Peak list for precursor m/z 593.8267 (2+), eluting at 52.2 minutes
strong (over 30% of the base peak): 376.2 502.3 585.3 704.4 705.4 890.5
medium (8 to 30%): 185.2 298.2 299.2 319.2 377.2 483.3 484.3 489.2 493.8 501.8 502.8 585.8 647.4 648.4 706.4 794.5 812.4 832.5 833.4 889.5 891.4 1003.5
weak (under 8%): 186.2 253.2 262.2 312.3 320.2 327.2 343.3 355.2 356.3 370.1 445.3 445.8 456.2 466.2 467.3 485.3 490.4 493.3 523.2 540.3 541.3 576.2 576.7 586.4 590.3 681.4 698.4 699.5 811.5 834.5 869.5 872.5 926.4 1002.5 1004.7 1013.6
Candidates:
  AILGQGGTLGGSR (99%)
Theoretical neutral mass: 1185.6466 Da
Mass error: -6.5 ppm
Share of listed intensity explained: 31%
Cleavages seen: 10 of 12
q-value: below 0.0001
Source protein: ACT domain-containing protein (AB1Y20_002612, A0AB34J9J7)
Organism: Prymnesium parvum
Labelled peaks:
376.2 → y4
704.4 → y8
501.8 → y11²⁺
889.5 → y10
483.3 → b5
298.2 → b3
185.2 → b2
647.4 → y7
319.2 → y3
832.5 → y9
794.5 → b9-NH3
489.2 → y5
355.2 → b4
540.3 → b6
811.5 → b9
1002.5 → y11
466.2 → b5-NH3
445.3 → y10²⁺
681.4 → b8-NH3
872.5 → y10-NH3
262.2 → y2
590.3 → y6
698.4 → b8

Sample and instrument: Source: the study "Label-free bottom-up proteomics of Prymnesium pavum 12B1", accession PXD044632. The material is from Prymnesium parvum. Protease for the digest: trypsin. Mass spectrometer: Orbitrap Fusion. Fragmentation method: CID. Fragment m/z values are accurate only to about 0.5.